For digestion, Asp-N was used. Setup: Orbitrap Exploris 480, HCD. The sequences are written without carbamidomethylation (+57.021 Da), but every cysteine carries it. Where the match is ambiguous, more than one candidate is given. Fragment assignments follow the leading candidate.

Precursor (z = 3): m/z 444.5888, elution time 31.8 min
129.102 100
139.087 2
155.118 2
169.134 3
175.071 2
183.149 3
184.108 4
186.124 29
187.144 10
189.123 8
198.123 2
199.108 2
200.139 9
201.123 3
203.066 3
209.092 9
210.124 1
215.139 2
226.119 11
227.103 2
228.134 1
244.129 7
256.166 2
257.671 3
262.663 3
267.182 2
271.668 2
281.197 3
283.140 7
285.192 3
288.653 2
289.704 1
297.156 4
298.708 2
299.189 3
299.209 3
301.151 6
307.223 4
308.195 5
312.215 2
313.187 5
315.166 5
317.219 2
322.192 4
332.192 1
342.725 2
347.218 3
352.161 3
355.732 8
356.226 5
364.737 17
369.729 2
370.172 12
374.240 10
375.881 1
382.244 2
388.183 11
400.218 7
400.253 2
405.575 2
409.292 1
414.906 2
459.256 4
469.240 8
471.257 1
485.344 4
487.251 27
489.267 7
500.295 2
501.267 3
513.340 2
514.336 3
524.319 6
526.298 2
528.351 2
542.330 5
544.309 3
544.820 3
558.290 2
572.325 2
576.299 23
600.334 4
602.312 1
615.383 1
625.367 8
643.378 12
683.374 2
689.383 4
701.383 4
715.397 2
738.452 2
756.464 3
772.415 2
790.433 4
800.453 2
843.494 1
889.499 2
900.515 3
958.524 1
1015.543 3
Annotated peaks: 189.123 = y2 +VA, 317.219 = y3 +K, 374.240 = y4 +G, 489.267 = y5 +D, 576.299 = y6 +S, 288.653 = y6++, 689.383 = y7 +I, 790.433 = y8 +T, 889.499 = y9 +V, 544.820 = y11++ +AK, 244.129 = b2 +DK, 315.166 = b3 +A, 542.330 = b5 +KV, 271.668 = b5++, 643.378 = b6 +T, 322.192 = b6++, 756.464 = b7 +I, 843.494 = b8 +S, 958.524 = b9 +D, 1015.543 = b10 +G, 572.325 = b11++ +K, 299.209 = y3-H2O, 471.257 = y5-H2O, 558.290 = y6-H2O, 772.415 = y8-H2O, 500.295 = y10-H2O++, 226.119 = b2-H2O, 227.103 = b2-NH3, 297.156 = b3-H2O, 524.319 = b5-H2O, 262.663 = b5-H2O++, 625.367 = b6-H2O, 313.187 = b6-H2O++, 738.452 = b7-H2O, 369.729 = b7-H2O++, 514.336 = a5, 615.383 = a6, 285.192 = internal GKV, 301.151 = internal DGK, 388.183 = internal SDGK, 400.218 = internal DGKV, 400.253 = internal AKVT
Likeliest peptide: DKAKVTISDGKVA [secure, 99%]
Modified residues: none; Explained intensity: 36%; Order not fixed by the main ion series: D1-K2, V12-A13